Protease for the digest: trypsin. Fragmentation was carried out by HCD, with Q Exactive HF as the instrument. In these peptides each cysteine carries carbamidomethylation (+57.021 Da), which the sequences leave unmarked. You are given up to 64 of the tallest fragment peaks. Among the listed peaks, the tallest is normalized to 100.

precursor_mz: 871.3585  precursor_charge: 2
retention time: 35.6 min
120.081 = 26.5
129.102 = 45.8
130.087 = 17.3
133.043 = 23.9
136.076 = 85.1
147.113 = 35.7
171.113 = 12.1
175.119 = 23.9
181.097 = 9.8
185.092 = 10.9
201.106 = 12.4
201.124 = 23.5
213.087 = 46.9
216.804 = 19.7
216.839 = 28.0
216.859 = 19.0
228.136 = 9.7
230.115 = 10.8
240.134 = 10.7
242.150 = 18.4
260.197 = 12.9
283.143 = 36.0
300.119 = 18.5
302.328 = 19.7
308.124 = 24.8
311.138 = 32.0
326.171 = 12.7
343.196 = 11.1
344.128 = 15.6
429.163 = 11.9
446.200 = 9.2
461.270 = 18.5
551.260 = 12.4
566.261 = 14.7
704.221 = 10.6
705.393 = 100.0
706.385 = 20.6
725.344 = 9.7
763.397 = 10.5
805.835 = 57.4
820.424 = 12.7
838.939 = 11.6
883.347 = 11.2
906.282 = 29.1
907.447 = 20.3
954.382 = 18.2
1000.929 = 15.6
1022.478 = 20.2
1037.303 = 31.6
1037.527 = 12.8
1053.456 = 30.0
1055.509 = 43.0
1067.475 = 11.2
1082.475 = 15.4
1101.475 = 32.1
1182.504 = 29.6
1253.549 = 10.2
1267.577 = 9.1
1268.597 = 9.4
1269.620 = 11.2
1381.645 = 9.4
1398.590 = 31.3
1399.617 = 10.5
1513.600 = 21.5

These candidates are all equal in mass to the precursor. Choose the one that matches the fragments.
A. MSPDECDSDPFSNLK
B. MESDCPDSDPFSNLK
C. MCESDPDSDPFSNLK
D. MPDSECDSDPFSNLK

D: MPDSECDSDPFSNLK.

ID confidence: 99%
Fragment annotation:
  120.081 immonium F
  129.102 y1-H2O
  130.087 y1-NH3
  133.043 immonium C(cam)
  147.113 y1
  201.106 a2
  260.197 y2
  300.119 internal-PDS
  344.128 b3
  429.163 internal-PDSE
  446.200 internal-PFSN
  461.270 y4
  704.221 internal-PDSECD
  705.393 y6
  805.835 y14++
  820.424 y7
  907.447 y8
  1022.478 y9
  1037.303 b9
  1182.504 y10
  1398.590 y12
  1513.600 y13